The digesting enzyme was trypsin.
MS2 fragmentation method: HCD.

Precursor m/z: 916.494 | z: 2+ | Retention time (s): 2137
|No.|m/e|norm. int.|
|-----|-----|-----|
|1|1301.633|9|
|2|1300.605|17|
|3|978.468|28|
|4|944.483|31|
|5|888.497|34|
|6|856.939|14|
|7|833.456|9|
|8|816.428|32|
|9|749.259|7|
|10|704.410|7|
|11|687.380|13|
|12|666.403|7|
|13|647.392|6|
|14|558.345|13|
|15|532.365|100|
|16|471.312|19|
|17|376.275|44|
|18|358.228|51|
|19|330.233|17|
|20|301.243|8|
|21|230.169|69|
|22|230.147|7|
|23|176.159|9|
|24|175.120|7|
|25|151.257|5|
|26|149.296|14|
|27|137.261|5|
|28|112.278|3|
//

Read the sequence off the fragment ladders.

With a charge of 2+, the precursor at m/z 916.494 amounts to 1830.973 Da as a neutral molecule.

y ions read from the C-terminal end; the starting point is water plus a proton (19.018):
y1 376.275: +357.257 = K(+229.16)
y 532.365: +156.090 = a gap that fits R, or G + V (order open)
y 647.392: +115.027 = maybe D
y 704.410: +57.018 = G
y 888.497: +184.087 = a gap that fits P + S (order open)
Gap from the last y ion to MH+: 943.48 = a stretch that the mass alone does not identify

b series read N-terminus first; origin at a proton (1.007):
b1 358.228: +357.221 = Q with the terminal +229.16
b2 471.312: +113.084 = L/I
b3 558.345: +87.033 = S
b4 687.380: +129.035 = E
b5 816.428: +129.048 = E
b6 944.483: +128.055 = Q
b 1300.605: +356.122 = a stretch that the mass alone does not identify
The last b ion falls 513.37 short of MH+ minus water, which corresponds to a gap that fits K(+229.16) + R (order open)

Partial sequence: (+229.16)-QLSEEQ(184.087 Da)G(115.027 Da)(156.090 Da)K(+229.16). L is written for L/I.

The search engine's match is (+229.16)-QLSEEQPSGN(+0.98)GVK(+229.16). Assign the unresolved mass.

The gap of 184.087 is PS, calculated 184.085.
The gap of 115.027 is N(+0.98), calculated 115.027.
The gap of 156.090 is GV, calculated 156.090.
Its calculated mass is 1830.973 Da, and the precursor gives 1830.973.

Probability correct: 0.99
Fragment assignments: cleaved tag 230.169, a1 330.233, b1 358.228, y1 376.275, b2 471.312, y3 532.365, b3 558.345, y4 647.392, b4 687.380, y5 704.410, b5 816.428, y7 888.497, b6 944.483, b10 1300.605